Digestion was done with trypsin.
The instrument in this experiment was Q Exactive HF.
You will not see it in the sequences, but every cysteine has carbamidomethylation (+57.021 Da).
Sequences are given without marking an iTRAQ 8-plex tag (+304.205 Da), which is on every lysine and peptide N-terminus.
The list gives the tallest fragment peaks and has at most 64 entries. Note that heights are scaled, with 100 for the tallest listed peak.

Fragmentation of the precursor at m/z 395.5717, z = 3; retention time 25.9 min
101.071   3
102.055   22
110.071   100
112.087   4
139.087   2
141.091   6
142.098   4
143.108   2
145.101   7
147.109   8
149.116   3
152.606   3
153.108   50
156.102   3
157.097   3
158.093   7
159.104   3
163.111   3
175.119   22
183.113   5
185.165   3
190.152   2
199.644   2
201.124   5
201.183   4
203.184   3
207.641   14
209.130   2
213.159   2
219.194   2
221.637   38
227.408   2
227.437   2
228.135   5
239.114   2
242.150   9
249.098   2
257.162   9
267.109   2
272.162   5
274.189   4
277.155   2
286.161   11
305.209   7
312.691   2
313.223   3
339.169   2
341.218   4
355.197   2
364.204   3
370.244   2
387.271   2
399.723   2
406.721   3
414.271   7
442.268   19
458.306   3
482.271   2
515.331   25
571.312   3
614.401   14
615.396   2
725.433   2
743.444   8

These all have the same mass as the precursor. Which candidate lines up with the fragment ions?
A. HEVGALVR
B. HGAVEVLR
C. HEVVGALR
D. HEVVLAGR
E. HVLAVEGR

A (HEVGALVR). Totals of matched b and y ions: 13 for A, 6 for B, 8 for C, 8 for D and 4 for E.

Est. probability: 99%
Labelled peaks: 110.07 imm(H), 221.64 b1^2, 515.33 y5, 175.12 y1, 102.06 imm(E), 442.27 b1, 614.40 y6, 286.16 b2^2, 257.16 y2-NH3, 242.15 internal GAL, 743.44 y7, 158.09 y1-NH3, 414.27 a1, 228.14 internal VGA, 112.09 imm(R-NH3), 341.22 internal VGAL, 274.19 y2, 364.20 b4^2, 185.17 internal LV-CO, 458.31 y4, 157.10 internal VG, 571.31 b2, 370.24 y3-NH3, 213.16 internal LV, 277.16 b2-H2O^2, 355.20 b4-H2O^2, 387.27 y3, 399.72 b5^2, 725.43 y7-H2O